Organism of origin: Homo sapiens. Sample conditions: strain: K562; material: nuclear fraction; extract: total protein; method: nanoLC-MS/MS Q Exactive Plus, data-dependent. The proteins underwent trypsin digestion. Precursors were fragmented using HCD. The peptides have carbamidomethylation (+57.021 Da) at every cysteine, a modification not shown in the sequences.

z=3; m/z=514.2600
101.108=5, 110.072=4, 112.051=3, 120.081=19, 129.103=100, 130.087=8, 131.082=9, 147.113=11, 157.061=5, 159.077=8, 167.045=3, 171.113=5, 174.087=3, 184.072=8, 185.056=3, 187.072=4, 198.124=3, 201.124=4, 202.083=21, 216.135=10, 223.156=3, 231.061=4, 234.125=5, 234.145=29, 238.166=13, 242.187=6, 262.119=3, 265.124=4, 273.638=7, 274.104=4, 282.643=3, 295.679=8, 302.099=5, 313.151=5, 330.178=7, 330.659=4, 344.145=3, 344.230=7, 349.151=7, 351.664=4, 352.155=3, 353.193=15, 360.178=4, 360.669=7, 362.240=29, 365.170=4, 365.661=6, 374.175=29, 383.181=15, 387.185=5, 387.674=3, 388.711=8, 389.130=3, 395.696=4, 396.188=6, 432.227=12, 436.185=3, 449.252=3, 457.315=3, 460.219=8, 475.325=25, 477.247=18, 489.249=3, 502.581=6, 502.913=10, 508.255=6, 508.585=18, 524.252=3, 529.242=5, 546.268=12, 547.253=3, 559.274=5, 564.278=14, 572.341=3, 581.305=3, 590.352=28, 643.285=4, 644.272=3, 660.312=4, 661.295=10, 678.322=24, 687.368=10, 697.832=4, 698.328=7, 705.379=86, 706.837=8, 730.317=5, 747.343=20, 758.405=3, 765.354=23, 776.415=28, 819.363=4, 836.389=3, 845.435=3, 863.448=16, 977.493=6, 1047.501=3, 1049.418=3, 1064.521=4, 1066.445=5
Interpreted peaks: y1 147.11, y2 234.15, y3 362.24, y4 475.33, y4^2 238.17, y5 590.35, y5^2 295.68, y6 705.38, y6^2 353.19, y7 776.42, y7^2 388.71, y8 863.45, y8^2 432.23, y9 977.49, y9^2 489.25, y10 1064.52, y13^2 706.84, b2 216.14, b3 330.18, b4 477.25, b5 564.28, b5^2 282.64, b6 678.32, b7 765.35, b7^2 383.18, b8 836.39, b10 1066.45, b13^2 697.83, y1-H2O 129.10, y1-NH3 130.09, y3-H2O 344.23, y4-H2O 457.32, y5-H2O 572.34, y6-H2O 687.37, y7-H2O 758.41, y8-H2O 845.44, y10-NH3 1047.50, y10-NH3^2 524.25, y13-NH3^2 698.33, b2-H2O 198.12, b3-NH3 313.15, b4-NH3 460.22, b5-H2O 546.27, b5-NH3 547.25, b5-H2O^2 273.64, b6-H2O 660.31, b6-NH3 661.30, b6-H2O^2 330.66, b7-H2O 747.34, b7-H2O^2 374.18, b8-NH3 819.36, b10-NH3 1049.42, a1 101.11, a4 449.25, parent-H2O^3 508.26, parent-NH3^3 508.59, internal SA-CO 131.08, internal SA 159.08, internal SN-CO 174.09, internal SN-H2O 184.07, internal AD 187.07, internal SN 202.08, internal DD 231.06, internal NF-CO 234.13, internal IK 242.19, internal NF 262.12, internal SAD 274.10, internal ADD 302.10, internal DDI 344.15, internal SNF 349.15, internal SADD 389.13, internal SNFS 436.19, F immonium 120.08
Ranking:
#1 KSNFSNSADDIKSK 99%
Mods: none
Chemical formula: C64H105N19O25
Calculated monoisotopic mass: 1539.7529 Da
Protein match: Chromobox protein homolog 5 (CBX5, P45973)
Protein's organism: Homo sapiens
Observed mass: 1539.758 Da
Residues the ladder does not order: none